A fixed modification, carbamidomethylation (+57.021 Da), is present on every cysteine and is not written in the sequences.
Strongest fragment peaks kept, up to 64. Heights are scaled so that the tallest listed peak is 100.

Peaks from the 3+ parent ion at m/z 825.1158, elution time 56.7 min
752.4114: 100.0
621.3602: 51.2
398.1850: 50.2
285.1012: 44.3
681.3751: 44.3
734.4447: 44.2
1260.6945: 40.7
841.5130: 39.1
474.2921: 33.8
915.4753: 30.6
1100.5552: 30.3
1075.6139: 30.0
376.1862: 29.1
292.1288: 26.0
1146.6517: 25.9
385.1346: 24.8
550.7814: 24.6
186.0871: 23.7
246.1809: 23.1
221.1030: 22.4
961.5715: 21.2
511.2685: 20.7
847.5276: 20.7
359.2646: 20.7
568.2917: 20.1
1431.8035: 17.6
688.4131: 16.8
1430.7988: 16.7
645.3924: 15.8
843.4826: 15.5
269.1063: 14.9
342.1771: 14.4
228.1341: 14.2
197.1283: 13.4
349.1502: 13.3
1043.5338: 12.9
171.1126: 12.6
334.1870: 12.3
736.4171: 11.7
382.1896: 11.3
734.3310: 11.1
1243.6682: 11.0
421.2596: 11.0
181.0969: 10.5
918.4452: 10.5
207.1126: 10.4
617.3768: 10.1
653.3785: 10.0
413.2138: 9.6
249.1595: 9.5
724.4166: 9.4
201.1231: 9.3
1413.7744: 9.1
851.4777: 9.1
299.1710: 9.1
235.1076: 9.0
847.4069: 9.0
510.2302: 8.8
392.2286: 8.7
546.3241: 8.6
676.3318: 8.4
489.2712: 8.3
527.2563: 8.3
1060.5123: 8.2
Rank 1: M(+15.99)HLLGLAYQGLNANNLLFDLVK
Posterior probability: 0.99
Could also be: nothing close
Mods: oxidation on M1
Molecular formula: C113H181N29O31S
Precursor mass error: +2.3 ppm
Matched intensity: 79%
Bonds covered: 19 of 21
Neutral mass: 2472.326 Da
Residues whose order the peaks leave open: M1-H2, V21-K22
Assignments: 171.1126 = internal LG; 186.0871 = internal QG; 207.1126 = internal AY-CO; 221.1030 = b2-CH4SO; 228.1341 = internal LN; 235.1076 = internal AY; 246.1809 = y2; 285.1012 = b2; 292.1288 = internal YQ; 299.1710 = internal QGL; 334.1870 = b3-CH4SO; 342.1771 = internal NNL; 349.1502 = internal YQG; 359.2646 = y3; 376.1862 = internal LFD; 398.1850 = b3; 413.2138 = internal QGLN; 474.2921 = y4; 489.2712 = internal LLFD; 511.2685 = b4; 550.7814 = b10++; 568.2917 = b5; 617.3768 = b6-CH4SO; 621.3602 = y5; 653.3785 = a6; 681.3751 = b6; 688.4131 = b7-CH4SO; 724.4166 = a7; 734.4447 = y6; 752.4114 = b7; 847.5276 = y7; 851.4777 = b8-CH4SO; 915.4753 = b8; 961.5715 = y8; 1043.5338 = b9; 1075.6139 = y9; 1100.5552 = b10; 1146.6517 = y10; 1243.6682 = y11-NH3; 1260.6945 = y11; 1413.7744 = y13-NH3; 1430.7988 = y13; 1431.8035 = y13 isotope

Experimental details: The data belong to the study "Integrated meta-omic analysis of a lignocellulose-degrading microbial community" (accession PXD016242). Conditions of this sample: organism: SEM1b microbial consortium (Ruminiclostridium thermocellum, Coprothermobacter proteolyticus, Methanothermobacter thermautotrophicus and others); material: cells from culture; medium: spruce cellulose medium; time: 13 h. The protease here was trypsin. How were the spectra acquired? On Q Exactive, using HCD.